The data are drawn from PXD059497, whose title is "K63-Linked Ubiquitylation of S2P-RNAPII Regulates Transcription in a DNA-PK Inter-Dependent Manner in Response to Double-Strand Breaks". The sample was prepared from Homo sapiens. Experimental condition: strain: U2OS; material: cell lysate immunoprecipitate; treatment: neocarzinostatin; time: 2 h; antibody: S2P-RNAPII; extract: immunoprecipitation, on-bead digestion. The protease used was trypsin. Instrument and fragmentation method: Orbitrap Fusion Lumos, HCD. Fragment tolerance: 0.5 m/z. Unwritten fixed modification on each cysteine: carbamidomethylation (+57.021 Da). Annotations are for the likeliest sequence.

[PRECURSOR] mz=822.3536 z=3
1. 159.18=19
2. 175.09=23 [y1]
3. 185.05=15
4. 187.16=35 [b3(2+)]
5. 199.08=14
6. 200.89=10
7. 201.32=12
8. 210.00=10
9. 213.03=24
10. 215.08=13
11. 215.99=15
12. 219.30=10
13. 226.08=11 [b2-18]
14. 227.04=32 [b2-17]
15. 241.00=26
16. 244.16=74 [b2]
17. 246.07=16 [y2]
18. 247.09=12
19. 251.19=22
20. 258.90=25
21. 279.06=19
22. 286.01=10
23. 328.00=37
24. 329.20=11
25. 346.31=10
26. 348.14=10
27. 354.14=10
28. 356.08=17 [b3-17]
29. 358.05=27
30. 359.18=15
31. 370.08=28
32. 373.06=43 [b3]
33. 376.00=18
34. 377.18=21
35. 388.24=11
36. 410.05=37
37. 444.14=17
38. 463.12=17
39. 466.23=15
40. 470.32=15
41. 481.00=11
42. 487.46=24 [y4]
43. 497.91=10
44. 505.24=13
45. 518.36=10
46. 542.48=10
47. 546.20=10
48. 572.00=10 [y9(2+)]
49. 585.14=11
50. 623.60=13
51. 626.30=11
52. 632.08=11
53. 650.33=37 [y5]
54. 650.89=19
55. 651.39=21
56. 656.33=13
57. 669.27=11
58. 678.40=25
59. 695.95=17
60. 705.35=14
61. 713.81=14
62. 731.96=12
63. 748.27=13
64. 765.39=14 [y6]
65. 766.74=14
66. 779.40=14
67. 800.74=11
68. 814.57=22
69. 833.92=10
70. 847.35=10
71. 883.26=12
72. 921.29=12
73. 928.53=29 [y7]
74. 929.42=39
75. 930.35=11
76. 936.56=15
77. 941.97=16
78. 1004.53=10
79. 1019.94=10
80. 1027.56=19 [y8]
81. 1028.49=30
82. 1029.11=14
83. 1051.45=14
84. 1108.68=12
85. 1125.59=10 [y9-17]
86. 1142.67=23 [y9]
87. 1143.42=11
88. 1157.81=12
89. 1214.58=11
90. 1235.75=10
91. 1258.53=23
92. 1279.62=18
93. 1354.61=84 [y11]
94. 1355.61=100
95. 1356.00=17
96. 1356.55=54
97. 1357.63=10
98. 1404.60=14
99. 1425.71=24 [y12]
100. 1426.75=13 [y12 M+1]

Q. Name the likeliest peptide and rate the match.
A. DQEEEMDYAPDDVYDYKIAR
Posterior probability: 0.99

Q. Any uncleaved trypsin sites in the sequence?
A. The peptide has 1, after K17.

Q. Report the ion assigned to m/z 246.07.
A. The signal at m/z 246.07 is annotated y2: the last 2 residues (AR), charge 1+.

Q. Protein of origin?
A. RNA polymerase II-associated factor 1 homolog (PAF1, Q8N7H5), residues 274 to 293.